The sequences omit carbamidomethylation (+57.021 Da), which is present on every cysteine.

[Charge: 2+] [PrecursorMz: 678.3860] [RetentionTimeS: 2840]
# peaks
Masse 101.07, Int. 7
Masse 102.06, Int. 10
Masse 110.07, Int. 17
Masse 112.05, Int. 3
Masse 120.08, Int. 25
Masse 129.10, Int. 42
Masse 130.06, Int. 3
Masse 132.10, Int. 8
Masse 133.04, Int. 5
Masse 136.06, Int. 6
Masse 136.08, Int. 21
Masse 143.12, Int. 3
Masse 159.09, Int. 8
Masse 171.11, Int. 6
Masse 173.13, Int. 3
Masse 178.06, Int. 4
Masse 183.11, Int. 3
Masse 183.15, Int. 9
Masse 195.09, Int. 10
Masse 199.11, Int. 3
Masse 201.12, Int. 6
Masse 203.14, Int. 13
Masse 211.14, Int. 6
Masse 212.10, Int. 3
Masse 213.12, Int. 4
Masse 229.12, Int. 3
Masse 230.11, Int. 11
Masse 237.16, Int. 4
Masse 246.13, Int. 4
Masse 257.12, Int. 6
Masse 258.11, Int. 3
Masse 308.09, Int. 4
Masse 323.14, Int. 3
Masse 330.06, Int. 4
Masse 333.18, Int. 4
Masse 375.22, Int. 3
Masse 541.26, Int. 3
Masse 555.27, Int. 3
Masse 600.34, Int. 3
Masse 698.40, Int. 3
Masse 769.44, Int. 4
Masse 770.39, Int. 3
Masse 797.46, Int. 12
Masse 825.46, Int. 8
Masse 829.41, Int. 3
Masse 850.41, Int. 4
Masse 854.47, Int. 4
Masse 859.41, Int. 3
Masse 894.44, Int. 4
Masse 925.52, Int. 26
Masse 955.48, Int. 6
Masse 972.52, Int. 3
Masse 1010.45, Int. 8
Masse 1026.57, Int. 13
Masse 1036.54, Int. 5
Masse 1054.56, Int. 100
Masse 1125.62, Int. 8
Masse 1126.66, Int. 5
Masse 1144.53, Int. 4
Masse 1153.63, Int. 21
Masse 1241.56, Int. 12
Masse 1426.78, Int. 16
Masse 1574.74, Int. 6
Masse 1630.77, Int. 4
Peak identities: b10 1054.56, b9 925.52, b11 1153.63, y2 203.14, a10 1026.57, b7 797.46, b2 230.11, E immonium 102.06, y1 132.10, y11 1126.66, int(GAE) 258.11, b2-H2O 212.10
Possible peptides: {"TQNVRVVGAEVAL": "99%"}
Theoretical neutral mass: 1354.7569 Da
Error: +0.4 ppm
Matched intensity: 39%
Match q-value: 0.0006
Order not fixed by the main ion series: T1-Q2, N3-V7, G8-A9

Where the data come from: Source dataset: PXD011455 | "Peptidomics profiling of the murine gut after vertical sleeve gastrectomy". The sample under study is from Mus musculus. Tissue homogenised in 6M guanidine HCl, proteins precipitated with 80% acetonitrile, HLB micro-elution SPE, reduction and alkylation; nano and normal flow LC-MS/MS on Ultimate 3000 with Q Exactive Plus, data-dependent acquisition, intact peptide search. The sample: extract: 80% acetonitrile supernatant, HLB solid phase extraction, reduced and alkylated peptides. The peptides were not produced by a protease digestion step.